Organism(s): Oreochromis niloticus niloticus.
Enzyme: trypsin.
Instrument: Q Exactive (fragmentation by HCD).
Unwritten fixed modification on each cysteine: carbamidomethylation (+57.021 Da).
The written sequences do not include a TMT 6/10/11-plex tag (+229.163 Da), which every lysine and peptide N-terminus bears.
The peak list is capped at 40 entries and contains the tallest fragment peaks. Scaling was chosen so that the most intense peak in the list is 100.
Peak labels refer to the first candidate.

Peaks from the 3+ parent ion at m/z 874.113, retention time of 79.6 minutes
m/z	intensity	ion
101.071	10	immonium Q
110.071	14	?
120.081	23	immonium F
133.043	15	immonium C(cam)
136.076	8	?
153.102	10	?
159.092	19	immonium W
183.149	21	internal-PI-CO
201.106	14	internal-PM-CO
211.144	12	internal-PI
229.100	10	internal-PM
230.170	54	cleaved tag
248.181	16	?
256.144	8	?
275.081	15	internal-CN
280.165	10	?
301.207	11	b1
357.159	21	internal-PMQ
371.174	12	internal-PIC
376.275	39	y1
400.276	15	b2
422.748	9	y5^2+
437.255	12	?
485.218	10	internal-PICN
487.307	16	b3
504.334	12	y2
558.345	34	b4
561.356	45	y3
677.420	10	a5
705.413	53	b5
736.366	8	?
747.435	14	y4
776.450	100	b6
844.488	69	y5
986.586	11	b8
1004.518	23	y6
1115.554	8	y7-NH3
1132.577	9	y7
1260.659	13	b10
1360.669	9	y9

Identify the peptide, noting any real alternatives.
{"AVSAFAPICNPMQCPWGQK": "almost certain, 99%"}